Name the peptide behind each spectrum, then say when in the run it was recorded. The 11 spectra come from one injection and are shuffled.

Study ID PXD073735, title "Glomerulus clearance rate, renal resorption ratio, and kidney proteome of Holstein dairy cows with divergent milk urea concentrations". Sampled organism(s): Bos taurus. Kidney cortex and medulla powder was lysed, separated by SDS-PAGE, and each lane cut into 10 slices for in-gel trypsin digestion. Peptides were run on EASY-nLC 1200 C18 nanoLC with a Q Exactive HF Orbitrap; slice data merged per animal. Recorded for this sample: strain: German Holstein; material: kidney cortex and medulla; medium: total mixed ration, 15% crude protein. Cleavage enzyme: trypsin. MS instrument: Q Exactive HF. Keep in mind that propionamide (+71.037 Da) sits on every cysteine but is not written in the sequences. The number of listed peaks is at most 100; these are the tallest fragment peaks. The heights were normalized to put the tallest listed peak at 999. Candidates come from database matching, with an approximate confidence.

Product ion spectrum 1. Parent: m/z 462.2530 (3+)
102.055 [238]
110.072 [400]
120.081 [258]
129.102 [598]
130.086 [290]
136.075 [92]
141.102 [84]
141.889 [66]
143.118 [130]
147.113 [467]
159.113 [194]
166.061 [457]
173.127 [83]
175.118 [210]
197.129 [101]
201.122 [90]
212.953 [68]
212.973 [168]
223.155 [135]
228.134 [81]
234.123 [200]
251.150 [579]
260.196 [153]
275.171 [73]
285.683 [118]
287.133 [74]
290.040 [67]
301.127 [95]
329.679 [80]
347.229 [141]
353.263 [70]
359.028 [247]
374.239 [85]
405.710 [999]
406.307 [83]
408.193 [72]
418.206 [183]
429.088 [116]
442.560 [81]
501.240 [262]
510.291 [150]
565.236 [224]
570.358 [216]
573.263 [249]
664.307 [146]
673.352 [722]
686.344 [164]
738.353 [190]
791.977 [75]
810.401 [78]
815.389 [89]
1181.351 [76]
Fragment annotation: 147.113 -> y1 +K | 275.171 -> y2 +Q | 374.239 -> y3 +V | 570.358 -> y5 +PV | 285.683 -> y5(2+) | 573.263 -> b5 | 287.133 -> b5(2+) | 686.344 -> b6 +L | 815.389 -> b7 +E | 408.193 -> b7(2+) | 129.102 -> y1-H2O | 130.086 -> y1-NH3 | 102.055 -> Imm-E
Peptide call: TAREDLEPVVQK
Reliability: secure
Lower-ranked matches: none found
Retention time: 31.3 min

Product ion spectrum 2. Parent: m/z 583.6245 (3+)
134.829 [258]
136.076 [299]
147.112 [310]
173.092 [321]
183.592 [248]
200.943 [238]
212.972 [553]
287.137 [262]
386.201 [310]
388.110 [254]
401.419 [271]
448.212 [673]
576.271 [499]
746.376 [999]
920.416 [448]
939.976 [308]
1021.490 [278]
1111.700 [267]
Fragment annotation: 448.212 -> y4 | 576.271 -> y5 +Q | 746.376 -> y7 +GL | 920.416 -> y8 +C | 173.092 -> b2 +TA | 287.137 -> b3 +N | 386.201 -> b4 +V
Peptide call: TANVLTQTCGLQTGDR
Reliability: secure
Lower-ranked matches: none found
Retention time: 45.1 min

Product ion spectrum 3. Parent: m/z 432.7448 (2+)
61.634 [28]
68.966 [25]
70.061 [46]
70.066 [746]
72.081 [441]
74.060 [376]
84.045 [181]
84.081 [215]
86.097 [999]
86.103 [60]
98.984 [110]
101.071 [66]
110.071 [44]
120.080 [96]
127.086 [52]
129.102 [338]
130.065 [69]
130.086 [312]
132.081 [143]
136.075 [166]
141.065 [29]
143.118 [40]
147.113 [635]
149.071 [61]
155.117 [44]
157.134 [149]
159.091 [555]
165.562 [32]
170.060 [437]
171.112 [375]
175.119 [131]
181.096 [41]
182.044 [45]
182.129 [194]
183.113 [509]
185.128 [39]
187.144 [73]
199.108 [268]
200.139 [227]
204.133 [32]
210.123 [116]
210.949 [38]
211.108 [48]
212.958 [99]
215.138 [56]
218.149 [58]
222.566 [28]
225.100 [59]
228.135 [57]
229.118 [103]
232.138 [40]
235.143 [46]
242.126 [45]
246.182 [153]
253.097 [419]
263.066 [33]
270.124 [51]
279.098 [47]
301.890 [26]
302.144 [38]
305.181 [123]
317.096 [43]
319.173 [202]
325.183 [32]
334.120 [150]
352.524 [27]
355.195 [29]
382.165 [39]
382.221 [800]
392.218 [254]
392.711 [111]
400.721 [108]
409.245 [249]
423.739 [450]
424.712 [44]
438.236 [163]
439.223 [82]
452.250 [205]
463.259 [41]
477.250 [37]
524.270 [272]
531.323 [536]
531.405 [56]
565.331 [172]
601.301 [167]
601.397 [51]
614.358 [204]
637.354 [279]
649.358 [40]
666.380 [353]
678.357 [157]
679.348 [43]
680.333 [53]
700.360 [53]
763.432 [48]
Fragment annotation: 147.113 -> y1 +K | 218.149 -> y2 +A | 305.181 -> y3 +S | 452.250 -> y4 +F | 565.331 -> y5 +L | 666.380 -> y6 +T | 763.432 -> y7 +P | 382.221 -> y7(2+) | 199.108 -> b2 +TP | 129.102 -> y1-H2O | 130.086 -> y1-NH3 | 200.139 -> y2-H2O | 649.358 -> y6-NH3 | 325.183 -> y6-NH3(2+) | 181.096 -> b2-H2O | 700.360 -> b7-H2O | 74.060 -> a1 | 171.112 -> a2 | 423.739 -> precursor-H2O(2+) | 70.066 -> Imm-P | 84.081 -> Imm-K-NH3 | 86.097 -> Imm-L/I | 120.080 -> Imm-F
Peptide call: TPTLFSAK
Reliability: secure
Lower-ranked matches: none found
Retention time: 42.1 min

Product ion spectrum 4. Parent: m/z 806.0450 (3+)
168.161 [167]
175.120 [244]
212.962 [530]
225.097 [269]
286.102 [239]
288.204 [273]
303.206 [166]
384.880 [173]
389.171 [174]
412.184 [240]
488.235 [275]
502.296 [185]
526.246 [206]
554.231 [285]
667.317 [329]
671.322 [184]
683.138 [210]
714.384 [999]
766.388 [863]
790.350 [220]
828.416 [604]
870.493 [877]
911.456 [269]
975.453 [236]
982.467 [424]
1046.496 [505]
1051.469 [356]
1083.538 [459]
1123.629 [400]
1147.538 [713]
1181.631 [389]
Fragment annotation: 175.120 -> y1 +R | 288.204 -> y2 +L | 502.296 -> y4 +DV | 714.384 -> y6 +PD | 828.416 -> y7 +N | 975.453 -> y8 +M(ox) | 488.235 -> y8(2+) | 1046.496 -> y9 +A | 1147.538 -> y10 +T | 225.097 -> b2 +SH | 554.231 -> b5 +NSQ | 667.317 -> b6 +L | 766.388 -> b7 +V | 982.467 -> b9 +TD | 911.456 -> y8-CH4SO | 1083.538 -> y10-CH4SO
Peptide call: SHNSQLVTDCITAM(ox)NPDDVLR
Reliability: secure
Lower-ranked matches: none found
Retention time: 57.7 min

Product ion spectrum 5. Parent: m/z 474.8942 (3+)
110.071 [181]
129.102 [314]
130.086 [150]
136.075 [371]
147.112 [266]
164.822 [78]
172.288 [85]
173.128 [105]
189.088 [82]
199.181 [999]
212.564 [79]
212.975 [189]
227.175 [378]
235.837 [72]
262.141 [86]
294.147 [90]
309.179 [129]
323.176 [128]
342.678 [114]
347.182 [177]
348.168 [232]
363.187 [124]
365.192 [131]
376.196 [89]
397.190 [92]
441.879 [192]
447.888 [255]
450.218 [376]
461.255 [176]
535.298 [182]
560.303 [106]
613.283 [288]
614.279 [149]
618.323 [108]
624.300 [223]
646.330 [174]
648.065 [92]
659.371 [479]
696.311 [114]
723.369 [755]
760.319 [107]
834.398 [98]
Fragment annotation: 147.112 -> y1 +K | 262.141 -> y2 +D | 363.187 -> y3 +T | 450.218 -> y4 +S | 613.283 -> y5 +Y | 760.319 -> y6 +M(ox) | 365.192 -> b3 +QVH | 535.298 -> b5 +IG | 129.102 -> y1-H2O | 130.086 -> y1-NH3 | 347.182 -> b3-H2O | 348.168 -> b3-NH3 | 646.330 -> b6-NH3 | 323.176 -> b6-H2O(2+) | 397.190 -> b7-NH3(2+) | 110.071 -> Imm-H | 136.075 -> Imm-Y
Peptide call: QVHIGQM(ox)YSTDK
Reliability: secure
Lower-ranked matches: none found
Retention time: 24.1 min

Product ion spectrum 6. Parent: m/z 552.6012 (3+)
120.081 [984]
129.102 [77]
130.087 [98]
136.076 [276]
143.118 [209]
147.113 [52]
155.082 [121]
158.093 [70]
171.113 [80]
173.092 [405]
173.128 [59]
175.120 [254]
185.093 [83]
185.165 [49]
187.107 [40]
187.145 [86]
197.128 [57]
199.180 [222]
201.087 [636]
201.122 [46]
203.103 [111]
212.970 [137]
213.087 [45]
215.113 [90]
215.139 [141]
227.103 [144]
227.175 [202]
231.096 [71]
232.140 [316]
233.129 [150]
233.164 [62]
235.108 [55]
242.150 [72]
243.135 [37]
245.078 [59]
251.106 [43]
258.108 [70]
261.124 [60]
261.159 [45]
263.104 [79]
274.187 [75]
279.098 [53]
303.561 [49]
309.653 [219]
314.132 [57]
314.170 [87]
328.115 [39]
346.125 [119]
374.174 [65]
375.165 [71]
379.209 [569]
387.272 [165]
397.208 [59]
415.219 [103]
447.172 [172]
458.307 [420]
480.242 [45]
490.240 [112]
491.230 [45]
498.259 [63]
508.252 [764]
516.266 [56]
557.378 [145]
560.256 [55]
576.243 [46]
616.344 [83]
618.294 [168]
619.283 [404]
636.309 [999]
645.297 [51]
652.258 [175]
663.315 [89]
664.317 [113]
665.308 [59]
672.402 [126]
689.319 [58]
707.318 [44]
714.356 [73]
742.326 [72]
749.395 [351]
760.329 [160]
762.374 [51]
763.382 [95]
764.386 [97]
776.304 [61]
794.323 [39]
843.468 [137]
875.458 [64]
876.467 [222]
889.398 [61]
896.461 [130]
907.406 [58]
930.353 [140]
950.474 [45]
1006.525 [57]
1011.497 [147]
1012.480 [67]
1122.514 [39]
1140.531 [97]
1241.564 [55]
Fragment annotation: 175.120 -> y1 +R | 232.140 -> y2 +G | 379.209 -> y3 +F | 508.252 -> y4 +E | 636.309 -> y5 +Q | 749.395 -> y6 +L | 896.461 -> y7 +F | 1011.497 -> y8 +D | 1140.531 -> y9 +E | 1241.564 -> y10 +T | 201.087 -> b2 +AE | 314.170 -> b3 +I | 415.219 -> b4 +T | 516.266 -> b5 +T | 760.329 -> b7 +ED | 907.406 -> b8 +F | 158.093 -> y1-NH3 | 215.113 -> y2-NH3 | 490.240 -> y4-H2O | 491.230 -> y4-NH3 | 618.294 -> y5-H2O | 619.283 -> y5-NH3 | 309.653 -> y5-H2O(2+) | 1122.514 -> y9-H2O | 397.208 -> b4-H2O | 498.259 -> b5-H2O | 742.326 -> b7-H2O | 889.398 -> b8-H2O | 173.092 -> a2 | 185.093 -> internal-TT-H2O | 187.145 -> internal-IT-CO | 197.128 -> internal-IT-H2O | 203.103 -> internal-TT | 213.087 -> internal-TE-H2O | 215.139 -> internal-IT | 231.096 -> internal-TE | 233.164 -> internal-FL-CO | 235.108 -> internal-DF-CO | 242.150 -> internal-LQ | 243.135 -> internal-EI | 245.078 -> internal-ED | 258.108 -> internal-QE | 261.159 -> internal-FL | 263.104 -> internal-DF | 328.115 -> internal-TED-H2O | 346.125 -> internal-TED | 447.172 -> internal-TTED | 120.081 -> Imm-F
Peptide call: AEITTEDFLQEFGR
Reliability: secure
Lower-ranked matches: none found
Retention time: 79.1 min

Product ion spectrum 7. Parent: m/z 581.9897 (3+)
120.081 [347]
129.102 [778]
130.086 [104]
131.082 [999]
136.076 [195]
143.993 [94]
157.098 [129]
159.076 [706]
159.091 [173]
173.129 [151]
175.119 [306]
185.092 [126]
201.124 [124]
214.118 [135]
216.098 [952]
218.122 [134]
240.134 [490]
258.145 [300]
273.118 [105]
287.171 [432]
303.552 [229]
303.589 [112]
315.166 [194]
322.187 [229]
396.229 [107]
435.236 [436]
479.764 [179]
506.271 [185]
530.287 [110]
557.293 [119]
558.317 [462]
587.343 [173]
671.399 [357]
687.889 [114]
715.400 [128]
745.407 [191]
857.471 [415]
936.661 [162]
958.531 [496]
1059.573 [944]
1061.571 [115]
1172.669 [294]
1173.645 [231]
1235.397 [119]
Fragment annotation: 175.119 -> y1 +R | 322.187 -> y2 +F | 558.317 -> y4 +HV | 671.399 -> y5 +L | 857.471 -> y6 +W | 958.531 -> y7 +T | 479.764 -> y7(2+) | 1059.573 -> y8 +T | 530.287 -> y8(2+) | 1172.669 -> y9 +I | 715.400 -> y12(2+) +GSL | 159.076 -> b2 +SA | 216.098 -> b3 +G | 315.166 -> b4 +V | 131.082 -> a2 | 287.171 -> a4 | 129.102 -> internal-GV-CO | 157.098 -> internal-GV | 173.129 -> internal-SL-CO | 201.124 -> internal-SL | 214.118 -> internal-GVG | 240.134 -> internal-GSL-H2O | 258.145 -> internal-GSL | 120.081 -> Imm-F | 159.091 -> Imm-W
Peptide call: SAGVGSLITTWLHVFR
Reliability: secure
Lower-ranked matches: none found
Retention time: 87.8 min

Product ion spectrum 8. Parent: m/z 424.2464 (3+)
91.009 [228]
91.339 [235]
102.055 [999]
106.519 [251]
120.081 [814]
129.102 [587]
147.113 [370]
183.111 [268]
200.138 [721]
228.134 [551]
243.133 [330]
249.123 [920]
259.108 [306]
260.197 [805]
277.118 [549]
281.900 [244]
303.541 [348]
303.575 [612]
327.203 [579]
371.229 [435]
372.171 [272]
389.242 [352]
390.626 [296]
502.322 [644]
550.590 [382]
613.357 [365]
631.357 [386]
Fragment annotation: 147.113 -> y1 +K | 260.197 -> y2 +L | 389.242 -> y3 +E | 502.322 -> y4 +L | 228.134 -> b2 +NL | 327.203 -> b3 +V | 129.102 -> y1-H2O | 371.229 -> y3-H2O | 613.357 -> y5-H2O | 200.138 -> a2 | 243.133 -> internal-EL | 102.055 -> Imm-E
Peptide call: NLVELAELELK
Reliability: secure
Lower-ranked matches: none found
Retention time: 79.9 min

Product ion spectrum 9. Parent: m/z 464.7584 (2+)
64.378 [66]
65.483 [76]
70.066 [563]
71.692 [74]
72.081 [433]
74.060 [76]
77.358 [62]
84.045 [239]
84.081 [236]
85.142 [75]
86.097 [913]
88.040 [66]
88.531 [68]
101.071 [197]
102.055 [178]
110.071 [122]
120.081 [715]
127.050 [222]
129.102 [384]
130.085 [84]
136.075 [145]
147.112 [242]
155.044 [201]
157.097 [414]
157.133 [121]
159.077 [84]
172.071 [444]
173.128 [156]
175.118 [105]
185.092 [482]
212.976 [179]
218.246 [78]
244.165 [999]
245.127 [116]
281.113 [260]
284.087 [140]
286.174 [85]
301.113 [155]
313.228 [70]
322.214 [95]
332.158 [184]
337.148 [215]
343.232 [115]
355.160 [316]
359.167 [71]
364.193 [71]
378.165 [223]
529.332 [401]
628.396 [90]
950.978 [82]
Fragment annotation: 147.112 -> y1 +K | 244.165 -> y2 +P | 343.232 -> y3 +V | 529.332 -> y5 +SV | 628.396 -> y6 +V | 172.071 -> b2 +GN | 301.113 -> b3 +E | 129.102 -> y1-H2O | 130.085 -> y1-NH3 | 155.044 -> b2-NH3 | 284.087 -> b3-NH3 | 286.174 -> internal-VSV | 70.066 -> Imm-P | 72.081 -> Imm-V | 84.045 -> Imm-E-H2O | 84.081 -> Imm-K-NH3 | 102.055 -> Imm-E
Peptide call: GNEVSVVPK
Reliability: secure
Lower-ranked matches: none found
Retention time: 28.5 min

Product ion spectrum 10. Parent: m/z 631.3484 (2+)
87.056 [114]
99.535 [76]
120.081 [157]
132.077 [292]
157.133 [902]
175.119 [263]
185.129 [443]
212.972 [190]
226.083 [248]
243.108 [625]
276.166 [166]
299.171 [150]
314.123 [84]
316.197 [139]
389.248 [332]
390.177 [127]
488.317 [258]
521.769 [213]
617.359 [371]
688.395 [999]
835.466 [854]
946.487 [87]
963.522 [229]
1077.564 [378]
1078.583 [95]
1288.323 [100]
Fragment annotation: 175.119 -> y1 +R | 276.166 -> y2 +T | 389.248 -> y3 +L | 488.317 -> y4 +V | 617.359 -> y5 +E | 688.395 -> y6 +A | 835.466 -> y7 +F | 963.522 -> y8 +Q | 1077.564 -> y9 +N | 185.129 -> b2 +AI | 299.171 -> b3 +N | 946.487 -> y8-NH3 | 157.133 -> a2 | 243.108 -> internal-NQ | 390.177 -> internal-NQF | 87.056 -> Imm-N | 120.081 -> Imm-F
Peptide call: AINQFAEVLTR
Reliability: secure
Lower-ranked matches: none found
Retention time: 62.6 min

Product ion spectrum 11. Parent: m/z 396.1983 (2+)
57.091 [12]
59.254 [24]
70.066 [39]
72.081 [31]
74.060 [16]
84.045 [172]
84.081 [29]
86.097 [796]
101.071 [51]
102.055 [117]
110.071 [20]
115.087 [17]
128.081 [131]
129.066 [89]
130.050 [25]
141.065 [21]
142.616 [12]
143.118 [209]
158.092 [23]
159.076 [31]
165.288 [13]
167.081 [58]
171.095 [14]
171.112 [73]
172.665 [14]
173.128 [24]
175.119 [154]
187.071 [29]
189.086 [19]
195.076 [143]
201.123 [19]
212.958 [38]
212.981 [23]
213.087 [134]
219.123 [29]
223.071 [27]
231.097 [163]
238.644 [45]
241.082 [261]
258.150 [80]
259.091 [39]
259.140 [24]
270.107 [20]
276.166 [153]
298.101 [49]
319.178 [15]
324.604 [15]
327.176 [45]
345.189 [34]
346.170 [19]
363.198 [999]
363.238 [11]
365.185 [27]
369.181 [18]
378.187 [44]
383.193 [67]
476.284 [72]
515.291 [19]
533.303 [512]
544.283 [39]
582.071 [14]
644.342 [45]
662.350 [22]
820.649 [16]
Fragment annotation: 175.119 -> y1 +R | 276.166 -> y2 +T | 363.198 -> y3 +S | 476.284 -> y4 +L | 238.644 -> y4(2+) | 533.303 -> y5 +G | 662.350 -> y6 +E | 259.091 -> b2 +EE | 158.092 -> y1-NH3 | 259.140 -> y2-NH3 | 345.189 -> y3-H2O | 346.170 -> y3-NH3 | 515.291 -> y5-H2O | 258.150 -> y5-H2O(2+) | 644.342 -> y6-H2O | 241.082 -> b2-H2O | 298.101 -> b3-H2O | 102.055 -> a1 | 231.097 -> a2 | 143.118 -> internal-GL-CO | 159.076 -> internal-EG-CO | 171.112 -> internal-GL | 173.128 -> internal-LS-CO | 187.071 -> internal-EG | 189.086 -> internal-ST | 201.123 -> internal-LS | 74.060 -> Imm-T | 84.045 -> Imm-E-H2O | 86.097 -> Imm-L/I
Peptide call: EEGLSTR
Reliability: secure
Lower-ranked matches: none found
Retention time: 13.7 min